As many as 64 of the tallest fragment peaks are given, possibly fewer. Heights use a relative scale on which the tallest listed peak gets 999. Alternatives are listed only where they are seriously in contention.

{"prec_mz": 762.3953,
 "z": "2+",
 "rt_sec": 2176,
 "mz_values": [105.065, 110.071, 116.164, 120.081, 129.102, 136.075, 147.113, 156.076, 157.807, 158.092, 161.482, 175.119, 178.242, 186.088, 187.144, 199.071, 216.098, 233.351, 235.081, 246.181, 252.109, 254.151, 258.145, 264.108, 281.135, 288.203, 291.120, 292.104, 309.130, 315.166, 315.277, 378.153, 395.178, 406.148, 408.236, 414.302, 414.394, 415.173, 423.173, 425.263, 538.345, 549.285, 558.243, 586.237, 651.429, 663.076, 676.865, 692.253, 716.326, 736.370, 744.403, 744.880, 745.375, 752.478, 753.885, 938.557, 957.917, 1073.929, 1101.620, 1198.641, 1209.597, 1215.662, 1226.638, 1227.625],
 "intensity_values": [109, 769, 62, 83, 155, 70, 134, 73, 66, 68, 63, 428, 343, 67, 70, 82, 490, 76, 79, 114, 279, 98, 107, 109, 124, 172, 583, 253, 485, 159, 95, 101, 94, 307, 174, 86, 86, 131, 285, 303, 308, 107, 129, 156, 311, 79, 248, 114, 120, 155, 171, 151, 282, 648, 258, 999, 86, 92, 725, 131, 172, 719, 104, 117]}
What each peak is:
- y7, 938.557
- H immonium, 110.071
- y8, 1101.620
- y9, 1215.662
- y6, 752.478
- b3-H2O, 291.120
- b3, 309.130
- y1, 175.119
- y5, 651.429
- y4, 538.345
- b4-NH3, 406.148
- y3, 425.263
- b4, 423.173
- internal NH, 252.109
- prec-NH3²⁺, 753.885
- b3-NH3, 292.104
- y10²⁺, 676.865
- y3-NH3, 408.236
- y2, 288.203
- b5, 586.237
- internal HNY, 415.173
- y9-NH3, 1198.641
- a5, 558.243
- a3, 281.135
- a4, 395.178
- Y immonium, 136.075
- y1-NH3, 158.092
Proposed peptide: GNHNYWTLLHLR
Match confidence: confident
Alternative assignments: nothing close
PTMs: none | Calculated monoisotopic mass: 1522.7793 Da | Precursor mass error: -2.2 ppm | Bonds covered: 10 of 11 | Residues the ladder does not order: G1-N2

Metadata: The biological source of the sample is Prevotella intermedia ATCC 25611 = DSM 20706. Anaerobic culture 24 h; membrane, vesicle and culture fluid fractions; partial TFMS deglycosylation; SDS-PAGE into 12 gel segments, in-gel trypsin digestion; nanoLC-MS/MS on Orbitrap Fusion Lumos with FAIMS (-25/-45 V), HCD and targeted CID. The sample: strain: ATCC 25611; medium: brain-heart infusion and tryptic soy broth with hemin, vitamin K and cysteine; time: 24 h growth. The peptides result from digestion with trypsin. Spectrometer: Orbitrap Fusion Lumos.